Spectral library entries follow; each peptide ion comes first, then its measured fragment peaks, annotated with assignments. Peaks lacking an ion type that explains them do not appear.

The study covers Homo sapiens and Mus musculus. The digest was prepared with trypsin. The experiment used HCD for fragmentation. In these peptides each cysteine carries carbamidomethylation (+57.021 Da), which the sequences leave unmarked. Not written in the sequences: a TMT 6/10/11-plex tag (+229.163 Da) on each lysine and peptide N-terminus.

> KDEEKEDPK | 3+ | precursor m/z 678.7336
peak 230.170 I=55 (whole tag)
peak 351.730 I=3 (b2²⁺)
peak 376.275 I=11 (y1)
peak 473.327 I=100 (y2)
peak 537.829 I=3 (y5²⁺)
peak 587.420 I=4 (b1)
peak 588.352 I=3 (y3)
peak 602.341 I=6 (y6²⁺)
peak 666.870 I=5 (y7²⁺)
peak 702.454 I=13 (b2)
peak 781.434 I=63 (b7²⁺)
peak 831.487 I=3 (b3)
peak 960.532 I=4 (b4)
peak 1332.730 I=4 (y7)
peak 1561.854 I=3 (b7)
Estimated confidence: 0.99